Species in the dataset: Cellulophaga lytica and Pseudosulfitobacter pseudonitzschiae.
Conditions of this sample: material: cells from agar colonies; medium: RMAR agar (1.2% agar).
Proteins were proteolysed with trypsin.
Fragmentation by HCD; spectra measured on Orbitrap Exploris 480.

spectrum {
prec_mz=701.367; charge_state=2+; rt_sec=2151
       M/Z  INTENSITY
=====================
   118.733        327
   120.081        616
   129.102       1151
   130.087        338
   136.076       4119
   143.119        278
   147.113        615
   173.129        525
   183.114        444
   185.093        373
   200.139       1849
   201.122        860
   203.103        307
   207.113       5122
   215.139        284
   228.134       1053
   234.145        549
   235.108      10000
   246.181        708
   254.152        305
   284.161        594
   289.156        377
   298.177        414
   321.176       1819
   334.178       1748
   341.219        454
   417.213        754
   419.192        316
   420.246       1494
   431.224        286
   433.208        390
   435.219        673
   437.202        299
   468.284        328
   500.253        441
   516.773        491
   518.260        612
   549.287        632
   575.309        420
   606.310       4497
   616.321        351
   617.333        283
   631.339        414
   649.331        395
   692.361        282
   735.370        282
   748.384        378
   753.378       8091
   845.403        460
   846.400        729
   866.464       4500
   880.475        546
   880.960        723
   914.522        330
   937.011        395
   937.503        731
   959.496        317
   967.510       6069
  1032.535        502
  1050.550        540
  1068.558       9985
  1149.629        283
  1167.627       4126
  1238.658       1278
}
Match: YAVTTLFGEVSSK
Chance of being right: 99%
Modified residues: none
Calculated mass: 1400.7187 Da
Intensity explained: 83%
Cleavages seen: 12 of 12
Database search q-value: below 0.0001
Protein's organism: Cellulophaga lytica
Precursor neutral mass: 1400.719 Da
What each peak is: 120.081 (F immonium), 129.102 (y1-H2O), 130.087 (y1-NH3), 136.076 (Y immonium), 147.113 (y1), 173.129 (internal VT-CO), 183.114 (internal VT-H2O), 185.093 (internal TT-H2O), 201.122 (internal VT), 203.103 (internal TT), 207.113 (a2), 215.139 (internal TL), 234.145 (y2), 235.108 (b2), 321.176 (y3), 334.178 (b3), 417.213 (b4-H2O), 420.246 (y4), 433.208 (internal FGEV), 435.219 (b4), 518.260 (b5-H2O), 549.287 (y5), 575.309 (y11-H2O++), 606.310 (y6), 631.339 (b6-H2O), 692.361 (parent-H2O++), 735.370 (y7-H2O), 753.378 (y7), 866.464 (y8), 967.510 (y9), 1050.550 (y10-H2O), 1068.558 (y10), 1167.627 (y11), 1238.658 (y12)